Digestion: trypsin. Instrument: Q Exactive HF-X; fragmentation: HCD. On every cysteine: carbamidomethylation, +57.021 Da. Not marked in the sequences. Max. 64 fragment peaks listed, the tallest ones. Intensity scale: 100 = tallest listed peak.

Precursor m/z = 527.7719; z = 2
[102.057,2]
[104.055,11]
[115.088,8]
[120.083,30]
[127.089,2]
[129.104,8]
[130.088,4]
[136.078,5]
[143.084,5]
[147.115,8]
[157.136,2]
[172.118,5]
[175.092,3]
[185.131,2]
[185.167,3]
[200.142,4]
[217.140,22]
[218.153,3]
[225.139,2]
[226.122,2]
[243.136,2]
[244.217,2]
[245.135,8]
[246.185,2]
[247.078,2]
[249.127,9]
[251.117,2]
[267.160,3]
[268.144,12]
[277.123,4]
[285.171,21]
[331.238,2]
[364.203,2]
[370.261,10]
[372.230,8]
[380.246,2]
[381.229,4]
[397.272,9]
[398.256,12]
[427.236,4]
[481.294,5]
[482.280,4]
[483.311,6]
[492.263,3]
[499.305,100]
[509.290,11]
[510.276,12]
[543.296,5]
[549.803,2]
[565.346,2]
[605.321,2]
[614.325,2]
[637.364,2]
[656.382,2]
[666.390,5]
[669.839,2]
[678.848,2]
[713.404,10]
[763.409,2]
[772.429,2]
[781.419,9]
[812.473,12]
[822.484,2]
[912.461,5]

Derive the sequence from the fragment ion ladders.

Charge 2+ and m/z 527.7719 put the neutral mass of the precursor at 1053.529 Da.

y ions read from the C-terminal end; the starting point is water plus a proton (19.018):
y1 147.115: +128.097 = K
y2 218.153: +71.038 = A
y3 331.238: +113.085 = L/I
y5 565.346: +234.108 = a gap that fits A + Y, or F + S, or H + P (order open)
y6 666.390: +101.044 = T
y7 781.419: +115.029 = D
y8 912.461: +131.042 = M
From the end of the y ladder to the whole peptide (MH+): 142.08 = tentatively A + A

Partial sequence: [142.08]MDT[234.108]LAK. Leu and Ile weigh the same, so both are written L.

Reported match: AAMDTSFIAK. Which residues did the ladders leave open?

Gap 142.08 -> AA (142.074)
Gap 234.108 -> SF (234.100)
Total: 1053.516 Da calculated, 1053.529 Da from the precursor.

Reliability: high
Fragment assignments: y1 = 147.115; y2 = 218.153; y3 = 331.238; y5 = 565.346; y6 = 666.390; y7 = 781.419; y8 = 912.461; b2 = 143.084; y1-H2O = 129.104; y1-NH3 = 130.088; y2-H2O = 200.142; y7-H2O = 763.409; a2 = 115.088; imm. M = 104.055; imm. F = 120.083